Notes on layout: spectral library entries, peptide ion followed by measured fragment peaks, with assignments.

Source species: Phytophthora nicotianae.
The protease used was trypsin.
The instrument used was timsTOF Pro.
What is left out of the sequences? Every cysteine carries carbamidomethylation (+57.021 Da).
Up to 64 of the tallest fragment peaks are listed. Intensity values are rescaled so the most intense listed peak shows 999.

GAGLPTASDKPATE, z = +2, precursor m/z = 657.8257
271.177	41	a4
299.172	37	b4
368.233	17	?
380.150	12	?
417.195	12	y4
435.214	24	?
497.274	13	b6
500.247	15	?
504.243	11	?
547.284	12	?
551.383	15	?
553.270	14	?
555.282	15	?
565.294	26	y11++
568.303	18	b7
569.263	28	?
572.270	44	?
573.708	14	?
575.796	17	b13-NH3++
599.213	21	?
600.308	58	?
607.291	14	?
616.356	17	?
627.826	26	?
637.318	25	?
643.331	20	?
644.819	15	?
653.333	12	?
659.760	20	?
697.373	11	?
747.352	113	y7
768.418	22	?
775.341	12	?
791.385	26	?
801.396	17	?
817.393	12	?
818.393	83	y8
820.396	21	?
857.468	16	?
869.451	19	?
871.377	13	?
883.416	12	?
891.383	11	?
893.469	23	?
896.428	17	?
898.469	23	b10
919.436	59	y9
929.448	18	?
942.369	30	?
959.440	13	?
989.496	12	?
999.514	29	?
1016.493	999	y10
1018.498	15	?
1055.567	13	?
1066.549	42	b12
1085.532	15	?
1094.563	19	?
1128.544	11	?
1186.553	11	?
1270.655	17	?
1296.599	106	?
1315.677	554	?
1719.822	21	?
Confidence: highly likely